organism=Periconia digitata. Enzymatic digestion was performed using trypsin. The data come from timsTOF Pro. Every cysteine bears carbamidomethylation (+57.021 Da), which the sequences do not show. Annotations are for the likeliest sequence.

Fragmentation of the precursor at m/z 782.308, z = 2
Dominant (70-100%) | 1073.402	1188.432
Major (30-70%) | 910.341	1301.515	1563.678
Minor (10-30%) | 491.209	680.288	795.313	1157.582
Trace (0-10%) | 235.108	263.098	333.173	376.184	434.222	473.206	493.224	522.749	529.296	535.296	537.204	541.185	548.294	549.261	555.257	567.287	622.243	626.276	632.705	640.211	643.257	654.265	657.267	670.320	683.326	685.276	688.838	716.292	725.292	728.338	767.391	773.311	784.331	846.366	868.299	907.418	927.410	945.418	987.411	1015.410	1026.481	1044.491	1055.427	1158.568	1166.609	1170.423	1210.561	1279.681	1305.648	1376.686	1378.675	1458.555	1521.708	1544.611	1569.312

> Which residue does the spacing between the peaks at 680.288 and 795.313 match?
A residue mass of 115.027, that of aspartate (D), matches the observed gap of 115.025.

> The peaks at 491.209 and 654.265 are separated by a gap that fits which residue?
Measured gap 163.056 versus residue mass 163.063: a match to tyrosine (Y).

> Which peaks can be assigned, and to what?
a2 at 235.108, b2 at 263.098, y3 at 333.173, b3 at 376.184, y4 at 434.222, b4-H2O at 473.206, b4 at 491.209, y9^2 at 537.204, a5 at 626.276, b5 at 654.265, y6 at 680.288, p-H2O^2 at 773.311, y7 at 795.313, y8 at 910.341, y9 at 1073.402, y10-H2O at 1170.423, y10 at 1188.432, y11 at 1301.515

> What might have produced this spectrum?
DFLDYDDMDTGEK
Match probability: 0.99